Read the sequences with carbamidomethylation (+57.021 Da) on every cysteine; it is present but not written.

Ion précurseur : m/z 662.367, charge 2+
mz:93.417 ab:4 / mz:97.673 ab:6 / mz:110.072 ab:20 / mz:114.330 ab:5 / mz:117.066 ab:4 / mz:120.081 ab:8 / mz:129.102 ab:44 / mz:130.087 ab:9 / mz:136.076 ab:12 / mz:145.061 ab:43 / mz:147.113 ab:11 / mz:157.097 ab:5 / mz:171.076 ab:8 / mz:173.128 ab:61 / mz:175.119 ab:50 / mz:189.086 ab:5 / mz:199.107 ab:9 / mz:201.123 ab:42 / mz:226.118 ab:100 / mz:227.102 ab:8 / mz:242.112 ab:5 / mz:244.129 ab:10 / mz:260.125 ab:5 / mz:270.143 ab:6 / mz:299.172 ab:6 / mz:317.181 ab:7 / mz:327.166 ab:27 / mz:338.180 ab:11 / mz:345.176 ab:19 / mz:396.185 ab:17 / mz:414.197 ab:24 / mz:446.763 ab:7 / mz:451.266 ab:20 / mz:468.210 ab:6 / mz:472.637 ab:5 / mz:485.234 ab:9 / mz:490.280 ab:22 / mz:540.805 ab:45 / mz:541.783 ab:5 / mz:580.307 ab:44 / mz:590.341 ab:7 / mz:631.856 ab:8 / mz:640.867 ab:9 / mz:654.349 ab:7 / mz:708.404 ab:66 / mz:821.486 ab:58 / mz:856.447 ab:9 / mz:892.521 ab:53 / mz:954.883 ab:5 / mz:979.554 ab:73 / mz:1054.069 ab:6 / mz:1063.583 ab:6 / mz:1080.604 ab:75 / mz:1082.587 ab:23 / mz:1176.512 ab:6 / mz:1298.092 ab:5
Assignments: y1 at 175.119, y2 at 338.180, y3 at 451.266, y4 at 580.307, y5 at 708.404, y6 at 821.486, y7 at 892.521, y7++ at 446.763, y8 at 979.554, y8++ at 490.280, y9 at 1080.604, y9++ at 540.805, y10++ at 590.341, b1 at 145.061, b2 at 244.129, b3 at 345.176, y9-NH3 at 1063.583, b2-H2O at 226.118, b3-H2O at 327.166, b4-H2O at 414.197, b5-H2O at 485.234, b8-NH3 at 856.447, a1 at 117.066, a3 at 317.181, internal TS-H2O at 171.076, internal VT-CO at 173.128, internal TS at 189.086, internal VT at 201.123, internal TSA-H2O at 242.112, internal TSA at 260.125, Y immonium at 136.076
First choice: [Carbamyl]-TVTSALKELYR [99%]
Mods: carbamylation on the N-terminus
Elemental formula: C58H98N16O19
Organism: Homo sapiens
Observed mass: 1322.719 Da

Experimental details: Species: Homo sapiens. The sample: material: lung tissue; clinical group: lung squamous cell carcinoma tumor; method: label-free LC-MS/MS, Q Exactive, basic reversed-phase fractionation; fraction: bRPLC fraction 02. Cleaved with trypsin. MS/MS fragmentation: HCD.